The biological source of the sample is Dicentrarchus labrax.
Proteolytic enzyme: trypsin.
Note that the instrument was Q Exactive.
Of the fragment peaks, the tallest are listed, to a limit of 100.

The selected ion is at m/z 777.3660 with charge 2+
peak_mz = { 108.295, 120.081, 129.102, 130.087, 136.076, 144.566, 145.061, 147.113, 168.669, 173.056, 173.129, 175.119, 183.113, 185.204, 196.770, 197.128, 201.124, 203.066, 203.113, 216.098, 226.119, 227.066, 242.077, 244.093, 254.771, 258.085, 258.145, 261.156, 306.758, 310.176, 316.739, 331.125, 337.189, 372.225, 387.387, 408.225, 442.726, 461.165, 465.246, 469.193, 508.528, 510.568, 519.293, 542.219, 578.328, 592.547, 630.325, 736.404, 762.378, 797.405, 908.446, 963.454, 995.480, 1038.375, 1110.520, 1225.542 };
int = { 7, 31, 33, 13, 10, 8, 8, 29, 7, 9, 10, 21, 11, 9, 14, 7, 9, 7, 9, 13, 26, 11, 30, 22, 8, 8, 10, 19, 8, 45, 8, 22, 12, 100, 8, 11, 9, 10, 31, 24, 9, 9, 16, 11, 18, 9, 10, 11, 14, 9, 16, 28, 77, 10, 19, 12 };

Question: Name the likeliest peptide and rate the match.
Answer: LSQDFSNDQFPQK
Est. probability: 99%

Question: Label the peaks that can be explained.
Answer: 120.081 [imm F] | 129.102 [y(1)-H2O] | 130.087 [y(1)-NH3] | 147.113 [y(1)] | 173.129 [a(2)] | 183.113 [b(2)-H2O] | 201.124 [b(2)] | 258.145 [y(2)-NH3] | 331.125 [internal SQD] | 372.225 [y(3)] | 519.293 [y(4)] | 630.325 [y(5)-NH3] | 762.378 [y(6)] | 963.454 [y(8)] | 1110.520 [y(9)] | 1225.542 [y(10)]